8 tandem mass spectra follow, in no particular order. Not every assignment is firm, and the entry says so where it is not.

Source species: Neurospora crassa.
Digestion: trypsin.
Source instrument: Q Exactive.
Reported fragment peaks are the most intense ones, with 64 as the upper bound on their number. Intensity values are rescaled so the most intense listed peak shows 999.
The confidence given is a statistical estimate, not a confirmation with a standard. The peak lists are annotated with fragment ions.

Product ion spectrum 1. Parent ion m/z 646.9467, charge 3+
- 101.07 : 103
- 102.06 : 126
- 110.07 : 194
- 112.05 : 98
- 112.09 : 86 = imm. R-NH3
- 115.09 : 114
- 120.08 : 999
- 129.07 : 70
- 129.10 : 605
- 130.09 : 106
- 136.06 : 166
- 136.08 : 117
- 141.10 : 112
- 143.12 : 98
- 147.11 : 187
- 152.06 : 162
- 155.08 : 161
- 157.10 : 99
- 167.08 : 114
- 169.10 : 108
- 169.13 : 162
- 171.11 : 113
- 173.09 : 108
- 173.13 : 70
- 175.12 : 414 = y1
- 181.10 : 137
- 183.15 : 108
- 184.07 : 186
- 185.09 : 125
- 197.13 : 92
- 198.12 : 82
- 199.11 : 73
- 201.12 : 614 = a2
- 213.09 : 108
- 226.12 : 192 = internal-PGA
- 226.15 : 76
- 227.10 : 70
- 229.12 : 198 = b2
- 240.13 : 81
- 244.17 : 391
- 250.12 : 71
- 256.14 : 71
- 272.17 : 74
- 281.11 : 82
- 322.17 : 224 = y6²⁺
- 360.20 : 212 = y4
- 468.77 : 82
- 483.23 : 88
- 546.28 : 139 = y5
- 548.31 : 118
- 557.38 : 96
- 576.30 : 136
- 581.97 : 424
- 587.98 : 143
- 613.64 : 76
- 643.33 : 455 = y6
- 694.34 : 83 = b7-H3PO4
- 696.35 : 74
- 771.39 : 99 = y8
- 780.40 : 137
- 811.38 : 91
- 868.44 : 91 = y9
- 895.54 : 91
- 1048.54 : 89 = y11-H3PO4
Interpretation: DLAS(ph)PDLPT(ph)PGAPWAGGR with an M+1 precursor (confidence 90%)
Molecular formula: C79H122N22O31P2 | Cleavages seen: 7 of 17 | Observed mass: 1937.818 Da (M+1 peak)

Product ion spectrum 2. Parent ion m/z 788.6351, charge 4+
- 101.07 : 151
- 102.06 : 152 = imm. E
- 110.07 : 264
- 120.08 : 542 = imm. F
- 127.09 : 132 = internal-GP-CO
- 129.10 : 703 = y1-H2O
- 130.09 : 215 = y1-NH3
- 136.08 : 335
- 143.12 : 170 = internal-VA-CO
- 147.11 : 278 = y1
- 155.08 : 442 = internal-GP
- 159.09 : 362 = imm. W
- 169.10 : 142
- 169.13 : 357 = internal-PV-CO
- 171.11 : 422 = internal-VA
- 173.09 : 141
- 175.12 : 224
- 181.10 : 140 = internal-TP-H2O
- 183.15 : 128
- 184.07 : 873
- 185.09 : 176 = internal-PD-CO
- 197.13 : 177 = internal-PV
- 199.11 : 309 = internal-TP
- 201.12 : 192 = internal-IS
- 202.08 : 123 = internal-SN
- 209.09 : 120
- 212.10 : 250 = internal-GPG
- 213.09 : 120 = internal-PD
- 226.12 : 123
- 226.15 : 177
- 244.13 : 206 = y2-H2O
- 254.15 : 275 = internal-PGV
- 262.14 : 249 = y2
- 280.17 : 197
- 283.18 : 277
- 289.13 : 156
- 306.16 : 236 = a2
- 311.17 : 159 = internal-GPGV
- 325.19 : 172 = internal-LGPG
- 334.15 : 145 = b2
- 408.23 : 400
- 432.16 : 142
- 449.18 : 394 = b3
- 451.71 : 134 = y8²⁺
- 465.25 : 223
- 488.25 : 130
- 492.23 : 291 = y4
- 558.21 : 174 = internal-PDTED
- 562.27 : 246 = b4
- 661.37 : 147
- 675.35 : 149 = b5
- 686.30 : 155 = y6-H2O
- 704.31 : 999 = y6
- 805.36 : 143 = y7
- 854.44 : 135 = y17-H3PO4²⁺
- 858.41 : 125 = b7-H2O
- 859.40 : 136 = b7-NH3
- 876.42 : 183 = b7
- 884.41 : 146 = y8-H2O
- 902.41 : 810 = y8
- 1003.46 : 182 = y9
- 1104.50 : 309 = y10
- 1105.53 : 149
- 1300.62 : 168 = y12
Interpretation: WFDIISNVAGALGPGVAT(ph)PVTTPTPDTEDK with an M+2 precursor (confidence 98%)
Molecular formula: C138H214N33O49P | Cleavages seen: 14 of 29 | Observed mass: 3150.511 Da (M+2 peak)

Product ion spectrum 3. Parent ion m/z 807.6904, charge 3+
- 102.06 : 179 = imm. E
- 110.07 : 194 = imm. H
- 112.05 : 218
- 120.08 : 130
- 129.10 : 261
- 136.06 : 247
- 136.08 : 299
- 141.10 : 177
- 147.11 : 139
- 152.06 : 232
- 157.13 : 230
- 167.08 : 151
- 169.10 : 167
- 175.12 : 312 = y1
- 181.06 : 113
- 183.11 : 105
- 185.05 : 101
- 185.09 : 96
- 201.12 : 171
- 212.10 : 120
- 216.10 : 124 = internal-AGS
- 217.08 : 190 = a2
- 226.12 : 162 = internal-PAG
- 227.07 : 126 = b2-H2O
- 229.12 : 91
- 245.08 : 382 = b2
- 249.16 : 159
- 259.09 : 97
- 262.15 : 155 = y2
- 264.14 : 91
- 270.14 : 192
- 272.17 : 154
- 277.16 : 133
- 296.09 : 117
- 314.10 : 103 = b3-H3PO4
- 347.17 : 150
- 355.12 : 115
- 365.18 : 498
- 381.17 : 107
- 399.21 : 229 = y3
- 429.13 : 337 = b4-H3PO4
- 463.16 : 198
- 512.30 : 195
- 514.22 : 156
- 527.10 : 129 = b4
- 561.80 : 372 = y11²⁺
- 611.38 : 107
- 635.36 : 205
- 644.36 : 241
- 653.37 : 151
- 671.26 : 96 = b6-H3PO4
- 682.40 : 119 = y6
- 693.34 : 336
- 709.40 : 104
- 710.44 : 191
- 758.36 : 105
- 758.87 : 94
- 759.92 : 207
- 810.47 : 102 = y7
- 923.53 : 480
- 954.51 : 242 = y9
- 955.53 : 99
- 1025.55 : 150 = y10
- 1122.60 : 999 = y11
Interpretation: DES(ph)DIEAGDSSLPAGSQAVIHSR (confidence 70%); else DESDIEAGDS(ph)SLPAGSQAVIHSR (confidence 15%); else DESDIEAGDSS(ph)LPAGSQAVIHSR (confidence 15%)
Observed mass: 2420.049 Da

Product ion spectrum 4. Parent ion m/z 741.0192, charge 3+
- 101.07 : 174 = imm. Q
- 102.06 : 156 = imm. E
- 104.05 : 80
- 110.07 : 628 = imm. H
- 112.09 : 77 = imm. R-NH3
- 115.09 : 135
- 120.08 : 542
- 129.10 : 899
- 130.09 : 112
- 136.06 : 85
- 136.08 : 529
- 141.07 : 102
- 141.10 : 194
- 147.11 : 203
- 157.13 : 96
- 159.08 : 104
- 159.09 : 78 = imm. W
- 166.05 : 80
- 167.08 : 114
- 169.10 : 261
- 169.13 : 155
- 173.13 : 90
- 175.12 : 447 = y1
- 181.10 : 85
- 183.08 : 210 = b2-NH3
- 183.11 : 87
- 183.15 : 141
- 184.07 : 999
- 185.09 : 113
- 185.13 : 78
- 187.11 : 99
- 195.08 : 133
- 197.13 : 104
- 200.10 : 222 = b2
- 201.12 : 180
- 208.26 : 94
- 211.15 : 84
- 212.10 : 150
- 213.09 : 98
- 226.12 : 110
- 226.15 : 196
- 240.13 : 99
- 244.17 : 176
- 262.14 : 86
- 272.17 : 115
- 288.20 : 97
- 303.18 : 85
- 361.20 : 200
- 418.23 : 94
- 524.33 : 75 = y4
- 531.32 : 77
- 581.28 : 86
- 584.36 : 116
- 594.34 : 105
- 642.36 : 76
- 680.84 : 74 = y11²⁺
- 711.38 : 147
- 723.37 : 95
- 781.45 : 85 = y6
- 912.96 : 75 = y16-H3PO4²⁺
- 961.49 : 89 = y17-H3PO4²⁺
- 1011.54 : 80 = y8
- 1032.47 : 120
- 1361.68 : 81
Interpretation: AQPPVS(ph)AQPHDETAWIHVR with an M+2 precursor (confidence 85%); else something unlisted (confidence 15%)
Molecular formula: C95H144N29O31P | Cleavages seen: 6 of 18 | Observed mass: 2220.036 Da (M+2 peak)

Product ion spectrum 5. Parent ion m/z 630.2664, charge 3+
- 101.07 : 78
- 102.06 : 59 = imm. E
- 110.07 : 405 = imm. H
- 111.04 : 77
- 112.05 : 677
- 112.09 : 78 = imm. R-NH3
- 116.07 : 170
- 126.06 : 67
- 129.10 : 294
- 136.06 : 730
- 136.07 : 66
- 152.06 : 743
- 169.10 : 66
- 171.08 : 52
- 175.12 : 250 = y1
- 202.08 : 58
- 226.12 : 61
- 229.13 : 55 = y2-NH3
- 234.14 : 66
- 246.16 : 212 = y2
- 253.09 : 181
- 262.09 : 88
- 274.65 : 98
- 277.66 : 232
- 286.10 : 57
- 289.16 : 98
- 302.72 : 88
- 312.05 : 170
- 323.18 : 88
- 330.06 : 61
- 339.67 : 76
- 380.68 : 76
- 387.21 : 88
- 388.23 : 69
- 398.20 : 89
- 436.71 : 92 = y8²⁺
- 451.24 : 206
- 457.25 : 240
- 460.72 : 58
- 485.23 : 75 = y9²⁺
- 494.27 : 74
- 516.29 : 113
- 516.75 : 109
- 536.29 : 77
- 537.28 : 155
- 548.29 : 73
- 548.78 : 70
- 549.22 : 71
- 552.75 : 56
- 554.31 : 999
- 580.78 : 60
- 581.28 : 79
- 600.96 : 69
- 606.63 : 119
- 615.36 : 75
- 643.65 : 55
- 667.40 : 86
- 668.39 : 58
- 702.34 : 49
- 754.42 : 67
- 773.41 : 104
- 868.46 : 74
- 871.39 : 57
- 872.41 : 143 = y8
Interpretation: GGHNTS(ph)PSTPPAEVDDAR with an M+1 precursor (confidence 15%); else GGHNTSPST(ph)PPAEVDDAR with an M+1 precursor (confidence 10%); else GGHNT(ph)SPSTPPAEVDDAR with an M+1 precursor (confidence 10%); else GGHNTSPS(ph)TPPAEVDDAR with an M+1 precursor (confidence 5%); else something unlisted (confidence 60%)
Observed mass: 1887.777 Da (M+1 peak)

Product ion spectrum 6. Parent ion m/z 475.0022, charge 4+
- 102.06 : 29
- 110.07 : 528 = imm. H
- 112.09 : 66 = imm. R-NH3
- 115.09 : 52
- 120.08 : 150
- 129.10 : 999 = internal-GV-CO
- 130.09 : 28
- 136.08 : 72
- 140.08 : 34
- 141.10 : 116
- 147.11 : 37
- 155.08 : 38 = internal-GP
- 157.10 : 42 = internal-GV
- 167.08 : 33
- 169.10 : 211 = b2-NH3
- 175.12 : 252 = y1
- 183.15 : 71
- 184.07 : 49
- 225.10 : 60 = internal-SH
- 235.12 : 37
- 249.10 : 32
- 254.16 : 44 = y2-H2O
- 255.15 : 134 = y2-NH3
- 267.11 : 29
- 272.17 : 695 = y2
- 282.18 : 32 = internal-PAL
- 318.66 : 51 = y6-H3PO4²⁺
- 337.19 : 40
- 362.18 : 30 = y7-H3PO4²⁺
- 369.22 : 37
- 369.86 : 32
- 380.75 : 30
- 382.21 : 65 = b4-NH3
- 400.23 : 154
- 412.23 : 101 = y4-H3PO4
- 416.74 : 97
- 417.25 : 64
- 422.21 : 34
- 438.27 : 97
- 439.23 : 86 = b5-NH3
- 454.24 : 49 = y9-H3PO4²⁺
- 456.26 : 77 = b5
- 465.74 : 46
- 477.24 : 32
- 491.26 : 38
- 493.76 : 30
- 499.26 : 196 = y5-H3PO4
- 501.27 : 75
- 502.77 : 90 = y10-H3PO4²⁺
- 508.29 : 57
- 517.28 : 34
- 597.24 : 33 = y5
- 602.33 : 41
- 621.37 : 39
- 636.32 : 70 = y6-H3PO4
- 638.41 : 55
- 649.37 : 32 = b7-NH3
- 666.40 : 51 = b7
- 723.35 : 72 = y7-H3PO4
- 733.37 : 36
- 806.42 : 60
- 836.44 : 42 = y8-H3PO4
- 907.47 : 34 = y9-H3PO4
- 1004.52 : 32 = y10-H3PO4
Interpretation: KGVNGPIKPALSHSAS(ph)PR with an M+1 precursor (confidence 95%)
Molecular formula: C79H135N26O26P | Cleavages seen: 5 of 17 | Observed mass: 1895.980 Da (M+1 peak)

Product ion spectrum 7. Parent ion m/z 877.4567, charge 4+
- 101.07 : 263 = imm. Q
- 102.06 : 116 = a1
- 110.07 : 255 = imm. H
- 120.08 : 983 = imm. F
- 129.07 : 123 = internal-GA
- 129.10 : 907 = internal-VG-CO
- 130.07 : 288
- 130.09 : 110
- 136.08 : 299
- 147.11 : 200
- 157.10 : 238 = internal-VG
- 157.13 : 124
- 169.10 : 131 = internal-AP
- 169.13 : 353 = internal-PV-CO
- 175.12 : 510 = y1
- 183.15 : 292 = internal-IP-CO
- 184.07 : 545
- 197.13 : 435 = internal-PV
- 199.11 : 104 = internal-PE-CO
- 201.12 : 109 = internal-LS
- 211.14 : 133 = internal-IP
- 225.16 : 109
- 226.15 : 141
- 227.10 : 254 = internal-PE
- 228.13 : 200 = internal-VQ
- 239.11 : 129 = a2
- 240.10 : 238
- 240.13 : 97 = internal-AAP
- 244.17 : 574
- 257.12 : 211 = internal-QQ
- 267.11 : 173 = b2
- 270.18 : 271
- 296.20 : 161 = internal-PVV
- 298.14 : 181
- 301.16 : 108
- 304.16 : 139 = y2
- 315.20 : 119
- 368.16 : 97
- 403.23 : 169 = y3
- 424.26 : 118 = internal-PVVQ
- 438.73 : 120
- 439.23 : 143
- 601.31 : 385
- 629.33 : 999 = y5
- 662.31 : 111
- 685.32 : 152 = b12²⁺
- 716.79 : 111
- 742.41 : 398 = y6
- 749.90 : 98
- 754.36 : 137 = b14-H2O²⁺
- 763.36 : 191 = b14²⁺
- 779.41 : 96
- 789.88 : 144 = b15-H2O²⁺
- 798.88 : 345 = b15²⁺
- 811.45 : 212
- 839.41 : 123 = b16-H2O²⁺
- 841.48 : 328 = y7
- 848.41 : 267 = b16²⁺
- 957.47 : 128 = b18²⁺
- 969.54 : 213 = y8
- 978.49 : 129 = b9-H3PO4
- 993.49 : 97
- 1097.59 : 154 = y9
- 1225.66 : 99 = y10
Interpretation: EHS(ph)LSQARSPPVVGAVFAAPVVQQQVIPEVER with an M+2 precursor (confidence 55%); else EHSLSQARS(ph)PPVVGAVFAAPVVQQQVIPEVER with an M+2 precursor (confidence 25%); else EHSLS(ph)QARSPPVVGAVFAAPVVQQQVIPEVER with an M+2 precursor (confidence 20%)
Observed mass: 3505.798 Da (M+2 peak)

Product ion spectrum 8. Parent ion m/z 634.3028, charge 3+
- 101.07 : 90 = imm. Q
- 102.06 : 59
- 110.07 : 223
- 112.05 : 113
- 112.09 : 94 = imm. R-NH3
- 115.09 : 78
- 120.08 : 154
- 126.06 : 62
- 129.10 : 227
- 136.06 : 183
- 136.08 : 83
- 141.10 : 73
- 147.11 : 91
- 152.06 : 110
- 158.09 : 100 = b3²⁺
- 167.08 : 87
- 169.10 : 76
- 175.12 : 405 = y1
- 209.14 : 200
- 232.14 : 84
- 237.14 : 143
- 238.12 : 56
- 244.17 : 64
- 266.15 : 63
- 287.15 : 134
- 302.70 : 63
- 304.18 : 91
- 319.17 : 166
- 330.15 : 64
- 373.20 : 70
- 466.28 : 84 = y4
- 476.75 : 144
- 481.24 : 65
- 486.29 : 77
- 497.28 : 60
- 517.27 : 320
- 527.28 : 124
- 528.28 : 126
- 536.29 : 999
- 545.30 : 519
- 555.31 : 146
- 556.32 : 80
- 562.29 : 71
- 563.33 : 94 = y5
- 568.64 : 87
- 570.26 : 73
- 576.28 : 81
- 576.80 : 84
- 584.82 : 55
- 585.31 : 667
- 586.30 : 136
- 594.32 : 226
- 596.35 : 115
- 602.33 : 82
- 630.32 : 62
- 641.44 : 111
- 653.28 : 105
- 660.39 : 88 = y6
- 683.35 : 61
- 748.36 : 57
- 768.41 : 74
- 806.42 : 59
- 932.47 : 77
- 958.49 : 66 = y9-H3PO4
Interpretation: RASWLNDT(ph)SQPPPPPR with an M+2 precursor (confidence 25%); else RAS(ph)WLNDTSQPPPPPR with an M+2 precursor (confidence 20%); else RASWLNDTS(ph)QPPPPPR with an M+2 precursor (confidence 15%); else something unlisted (confidence 40%)
Observed mass: 1899.887 Da (M+2 peak)